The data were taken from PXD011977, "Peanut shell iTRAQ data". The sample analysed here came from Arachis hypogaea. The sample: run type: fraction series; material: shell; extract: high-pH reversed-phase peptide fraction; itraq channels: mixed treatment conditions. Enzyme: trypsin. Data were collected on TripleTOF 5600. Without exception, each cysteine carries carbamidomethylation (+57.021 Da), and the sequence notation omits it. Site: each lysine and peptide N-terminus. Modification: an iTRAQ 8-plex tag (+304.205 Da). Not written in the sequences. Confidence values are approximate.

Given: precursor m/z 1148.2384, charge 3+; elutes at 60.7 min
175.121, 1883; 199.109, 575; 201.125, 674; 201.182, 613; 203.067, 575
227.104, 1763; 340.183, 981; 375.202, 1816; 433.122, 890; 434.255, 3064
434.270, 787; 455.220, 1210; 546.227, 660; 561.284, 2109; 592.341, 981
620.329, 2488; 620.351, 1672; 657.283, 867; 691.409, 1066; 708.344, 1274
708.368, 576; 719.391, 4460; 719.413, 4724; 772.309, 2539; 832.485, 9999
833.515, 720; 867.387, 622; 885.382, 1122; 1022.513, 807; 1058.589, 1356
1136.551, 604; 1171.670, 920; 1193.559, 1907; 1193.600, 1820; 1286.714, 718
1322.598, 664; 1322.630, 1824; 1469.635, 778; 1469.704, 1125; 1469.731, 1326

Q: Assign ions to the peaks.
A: 175.121: y1 | 199.109: internal-PE-CO | 203.067: internal-DS | 227.104: internal-PE | 375.202: y3 | 433.122: internal-DSDD | 434.255: b1 | 561.284: y4 | 592.341: a2 | 620.329: b2 | 691.409: a3 | 708.344: y5 | 719.413: b3 | 832.485: b4 | 1022.513: y8 | 1058.589: b6 | 1136.551: y9 | 1171.670: b7 | 1193.559: y10 | 1286.714: b8 | 1322.598: y11 | 1469.704: y12

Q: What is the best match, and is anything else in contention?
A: EWVLPEIDSDDIVSAFEGNSNLFWAER
Confidence: 99%

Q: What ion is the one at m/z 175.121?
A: The peak at m/z 175.121 comes from y1, that is, the last residue (R), charge 1+.

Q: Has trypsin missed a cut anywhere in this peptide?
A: Count: 0.

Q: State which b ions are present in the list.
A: b1, b2, b3, b4, b6, b7 and b8.